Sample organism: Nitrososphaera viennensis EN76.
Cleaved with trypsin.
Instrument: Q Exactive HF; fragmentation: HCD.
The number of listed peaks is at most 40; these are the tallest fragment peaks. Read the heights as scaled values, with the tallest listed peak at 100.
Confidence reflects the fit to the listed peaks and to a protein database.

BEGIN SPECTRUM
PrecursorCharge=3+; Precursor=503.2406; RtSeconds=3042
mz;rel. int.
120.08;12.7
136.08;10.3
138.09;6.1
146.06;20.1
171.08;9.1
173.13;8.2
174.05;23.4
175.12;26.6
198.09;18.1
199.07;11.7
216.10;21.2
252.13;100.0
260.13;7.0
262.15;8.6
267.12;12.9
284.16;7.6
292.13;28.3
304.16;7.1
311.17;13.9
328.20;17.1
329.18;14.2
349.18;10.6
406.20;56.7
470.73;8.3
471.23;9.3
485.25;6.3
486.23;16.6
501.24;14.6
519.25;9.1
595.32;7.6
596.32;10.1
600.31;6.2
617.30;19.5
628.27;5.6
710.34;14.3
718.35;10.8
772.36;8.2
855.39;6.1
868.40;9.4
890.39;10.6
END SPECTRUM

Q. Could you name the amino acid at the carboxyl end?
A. R, that is, arginine.

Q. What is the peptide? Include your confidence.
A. QSIW(+3.99)VGDTNPGSSR (prob. 90%)

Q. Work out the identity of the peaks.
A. {"y1": 175.12, "y2": 262.15, "y3": 349.18, "y4": 406.20, "y5^2+": 252.13, "y6": 617.30, "y7": 718.35, "y9": 890.39, "b2": 216.10, "b3": 329.18, "b4": 519.25, "y5-H2O": 485.25, "y5-NH3": 486.23, "b2-H2O": 198.09, "b2-NH3": 199.07, "b3-H2O": 311.17, "b4-H2O": 501.24, "b5-H2O": 600.31, "b7-H2O": 772.36, "IW(+3.99) internal": 304.16}

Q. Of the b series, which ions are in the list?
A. b2, b3 and b4.

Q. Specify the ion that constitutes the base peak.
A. mz=252.13; ion=y5^2+; description=the last 5 residues (PGSSR), charge 2+

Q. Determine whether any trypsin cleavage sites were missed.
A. Missed sites: 0.